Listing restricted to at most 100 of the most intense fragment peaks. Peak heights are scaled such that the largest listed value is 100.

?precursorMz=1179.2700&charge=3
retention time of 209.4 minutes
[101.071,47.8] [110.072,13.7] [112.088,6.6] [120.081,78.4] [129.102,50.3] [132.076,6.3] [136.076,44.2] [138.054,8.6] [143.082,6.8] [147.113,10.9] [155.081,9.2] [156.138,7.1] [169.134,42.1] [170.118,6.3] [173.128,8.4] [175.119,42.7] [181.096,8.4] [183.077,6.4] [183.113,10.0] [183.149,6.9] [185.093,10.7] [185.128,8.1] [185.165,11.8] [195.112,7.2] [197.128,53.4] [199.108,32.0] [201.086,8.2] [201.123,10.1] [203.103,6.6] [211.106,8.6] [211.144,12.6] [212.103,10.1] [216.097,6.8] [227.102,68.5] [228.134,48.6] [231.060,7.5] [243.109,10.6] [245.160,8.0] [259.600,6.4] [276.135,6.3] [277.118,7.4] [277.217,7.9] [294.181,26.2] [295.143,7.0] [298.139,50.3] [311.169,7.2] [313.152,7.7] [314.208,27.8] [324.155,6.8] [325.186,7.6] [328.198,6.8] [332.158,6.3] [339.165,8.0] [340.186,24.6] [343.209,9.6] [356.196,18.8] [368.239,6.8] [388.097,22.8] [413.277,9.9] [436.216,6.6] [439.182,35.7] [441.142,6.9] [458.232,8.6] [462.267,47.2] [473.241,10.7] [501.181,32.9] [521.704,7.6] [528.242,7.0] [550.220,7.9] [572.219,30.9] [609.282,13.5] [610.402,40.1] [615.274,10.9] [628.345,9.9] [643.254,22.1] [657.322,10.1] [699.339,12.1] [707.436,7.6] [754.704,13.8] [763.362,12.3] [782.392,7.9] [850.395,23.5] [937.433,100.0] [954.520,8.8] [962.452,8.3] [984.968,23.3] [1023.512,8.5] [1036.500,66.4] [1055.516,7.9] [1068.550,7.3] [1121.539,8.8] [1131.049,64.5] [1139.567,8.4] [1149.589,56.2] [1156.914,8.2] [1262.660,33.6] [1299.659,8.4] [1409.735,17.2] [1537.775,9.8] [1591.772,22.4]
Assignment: LNQPPEDGISSVKFSPNTSQFLLVSSWDTSVR (prob. 0.90)
Chemical formula: C157H243N41O52 | Theoretical neutral mass: 3534.7631 Da | Precursor error: +7.1 ppm | Share of listed intensity explained: 39% | Cleavages seen: 12 of 31 | Source protein: Mitotic checkpoint protein BUB3 (BUB3, O43684) | Taxon: Homo sapiens | Residues the ladder does not order: L1-N2, P4-S19, W27-D28, T29-V31
Marked peaks: Q immonium 101.071; R-NH3 immonium 112.088; F immonium 120.081; y1+ 175.119; b2-NH3+ 211.106; b2+ 228.134; internal PNT 313.152; internal PPE 324.155; a3+ 328.198; internal FSP 332.158; b3-NH3+ 339.165; y3-H2O+ 343.209; b3+ 356.196; b4-NH3+ 436.216; internal PPED 439.182; y4+ 462.267; internal PNTSQ 528.242; internal PPEDGI 609.282; y6+ 763.362; y7+ 850.395; y8+ 937.433; y9+ 1036.500; b20-NH3++ 1055.516; y10+ 1149.589; y11+ 1262.660; y12+ 1409.735; y13+ 1537.775

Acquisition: Species of origin: Homo sapiens. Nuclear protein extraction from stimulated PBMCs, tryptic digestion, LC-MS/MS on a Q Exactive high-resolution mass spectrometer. Sample details: material: peripheral blood mononuclear cells; treatment: inflammatory stimulation; extract: nuclear proteins; method: Q Exactive LC-MS/MS. enzyme=trypsin. Note that fragmentation was by HCD.